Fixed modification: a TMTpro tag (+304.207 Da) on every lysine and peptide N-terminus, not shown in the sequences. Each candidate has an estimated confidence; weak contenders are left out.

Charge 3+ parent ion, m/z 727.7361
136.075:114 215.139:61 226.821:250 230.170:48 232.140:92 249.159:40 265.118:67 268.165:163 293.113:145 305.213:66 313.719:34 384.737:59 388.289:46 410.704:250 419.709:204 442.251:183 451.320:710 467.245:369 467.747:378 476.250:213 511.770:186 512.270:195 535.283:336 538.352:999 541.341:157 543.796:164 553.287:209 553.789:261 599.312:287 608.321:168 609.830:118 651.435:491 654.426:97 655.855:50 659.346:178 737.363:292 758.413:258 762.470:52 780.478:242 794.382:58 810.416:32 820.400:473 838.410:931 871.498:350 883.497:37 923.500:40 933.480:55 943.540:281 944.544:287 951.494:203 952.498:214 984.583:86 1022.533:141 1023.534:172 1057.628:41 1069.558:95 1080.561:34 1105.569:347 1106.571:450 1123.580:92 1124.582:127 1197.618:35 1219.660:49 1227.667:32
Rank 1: HVINDADQIIVALQDGR - very high, 99%
Modifications: only the fixed ones; Molecular formula: C88[13C]7H158N26[15N]2O30; Monoisotopic mass: 2180.1874 Da; Error: -0.4 ppm; Intensity explained: 19%; Bonds covered: 11 of 16; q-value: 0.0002
Fragment matches: 232.140 y2 | 659.346 y6 | 758.413 y7 | 871.498 y8 | 984.583 y9 | 1227.667 y11 | 541.341 b2 | 654.426 b3 | 384.737 b4²⁺ | 883.497 b5 | 442.251 b5²⁺ | 1069.558 b7 | 535.283 b7²⁺ | 1197.618 b8 | 599.312 b8²⁺ | 655.855 b9²⁺ | 305.213 intact tag
Probable co-eluting peptide: TSDETIATIYELSK/3 at m/z 727.07, with 451.320 y1 | 538.352 y2 | 608.321 b3 | 651.435 y3 | 737.363 b4 | 780.478 y4 | 838.410 b5 | 943.540 y5 | 951.494 b6 | 1022.533 b7 | 1123.580 b8

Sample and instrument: Proteins were digested with trypsin. The instrument was Orbitrap Fusion Lumos.